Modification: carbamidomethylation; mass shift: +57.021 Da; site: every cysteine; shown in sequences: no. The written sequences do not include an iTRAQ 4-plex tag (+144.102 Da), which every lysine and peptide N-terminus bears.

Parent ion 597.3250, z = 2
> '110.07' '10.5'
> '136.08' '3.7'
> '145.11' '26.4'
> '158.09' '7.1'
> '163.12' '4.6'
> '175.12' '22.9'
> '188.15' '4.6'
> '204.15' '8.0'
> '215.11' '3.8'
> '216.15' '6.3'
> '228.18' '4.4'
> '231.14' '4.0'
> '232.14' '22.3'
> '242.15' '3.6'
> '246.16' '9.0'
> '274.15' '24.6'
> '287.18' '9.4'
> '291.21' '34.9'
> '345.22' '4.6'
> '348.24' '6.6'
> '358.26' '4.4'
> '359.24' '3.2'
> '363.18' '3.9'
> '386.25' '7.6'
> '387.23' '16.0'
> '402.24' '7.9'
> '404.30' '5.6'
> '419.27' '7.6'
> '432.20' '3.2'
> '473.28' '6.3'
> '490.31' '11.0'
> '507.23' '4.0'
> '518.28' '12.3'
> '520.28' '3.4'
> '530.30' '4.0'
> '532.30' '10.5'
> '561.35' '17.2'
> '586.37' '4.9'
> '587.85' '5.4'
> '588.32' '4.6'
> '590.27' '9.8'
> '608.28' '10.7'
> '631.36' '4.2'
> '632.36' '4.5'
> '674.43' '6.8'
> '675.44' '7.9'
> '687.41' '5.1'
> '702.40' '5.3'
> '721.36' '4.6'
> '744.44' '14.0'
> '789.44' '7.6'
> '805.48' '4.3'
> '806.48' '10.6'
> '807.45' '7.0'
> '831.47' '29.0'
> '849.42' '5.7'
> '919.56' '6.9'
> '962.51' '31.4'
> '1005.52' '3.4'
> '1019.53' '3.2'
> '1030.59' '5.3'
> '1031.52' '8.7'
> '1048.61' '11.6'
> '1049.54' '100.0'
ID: SMSGTIQLGR (very high, 99%)
PTMs: only the fixed ones
Elemental formula: C46[13C]3H88N15[15N]O16S
Precursor mass error: -0.1 ppm
Share of listed intensity explained: 35%
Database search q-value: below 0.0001
Protein match: Vesicle transport protein SEC20 (Bnip1, Q6QD59)
Position in protein: 179-188
Taxon: Mus musculus
Precursor neutral mass: 1192.635 Da
Stretches of unproven order: none
What each peak is:
175.12 → y1
345.22 → y3
473.28 → y4
586.37 → y5
687.41 → y6
744.44 → y7
831.47 → y8
232.14 → b1
363.18 → b2
507.23 → b4
608.28 → b5
721.36 → b6
849.42 → b7
962.51 → b8
1019.53 → b9
158.09 → y1-NH3
215.11 → y2-NH3
432.20 → b3-H2O
590.27 → b5-H2O
204.15 → a1
588.32 → p-H2O++
145.11 → tag ion

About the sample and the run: Taxon: Mus musculus. Sample details: material: sperm; itraq mix: Cmtm4 knockout and wild type. The digestion used trypsin. Which instrument? Q Exactive.